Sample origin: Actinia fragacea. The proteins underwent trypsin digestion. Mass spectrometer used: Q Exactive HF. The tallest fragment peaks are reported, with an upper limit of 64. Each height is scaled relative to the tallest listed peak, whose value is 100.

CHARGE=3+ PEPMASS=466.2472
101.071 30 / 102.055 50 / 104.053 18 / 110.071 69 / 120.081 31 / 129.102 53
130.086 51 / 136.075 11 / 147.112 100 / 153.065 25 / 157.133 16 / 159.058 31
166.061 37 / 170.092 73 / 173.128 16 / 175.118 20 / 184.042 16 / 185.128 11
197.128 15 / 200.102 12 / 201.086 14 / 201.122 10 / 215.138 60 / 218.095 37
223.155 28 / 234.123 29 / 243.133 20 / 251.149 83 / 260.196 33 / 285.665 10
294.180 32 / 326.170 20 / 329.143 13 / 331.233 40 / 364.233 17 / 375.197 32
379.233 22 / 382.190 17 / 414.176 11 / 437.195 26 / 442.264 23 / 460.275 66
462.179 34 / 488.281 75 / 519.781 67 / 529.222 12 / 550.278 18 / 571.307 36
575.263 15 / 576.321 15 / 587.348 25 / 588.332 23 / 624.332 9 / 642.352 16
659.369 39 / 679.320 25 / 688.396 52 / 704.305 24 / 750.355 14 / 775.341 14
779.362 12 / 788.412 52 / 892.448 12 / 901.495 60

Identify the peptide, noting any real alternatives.
* NMIHIEAQEAIK - very strong

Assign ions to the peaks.
147.112 y1; 260.196 y2; 331.233 y3; 460.275 y4; 588.332 y5; 659.369 y6; 788.412 y7; 901.495 y8; 519.781 y9++; 576.321 y10++; 129.102 y1-H2O; 130.086 y1-NH3; 442.264 y4-H2O; 571.307 y5-NH3; 285.665 y5-H2O++; 218.095 a2; 329.143 internal EAQ; 364.233 internal IHI; 382.190 internal MIH; 101.071 imm. Q; 102.055 imm. E; 104.053 imm. M; 110.071 imm. H

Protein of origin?
PDZ and LIM domain protein 5-like isoform X1 (LOC116308055, A0A6P8J2Q6, Actinia tenebrosa), residues 64 to 75.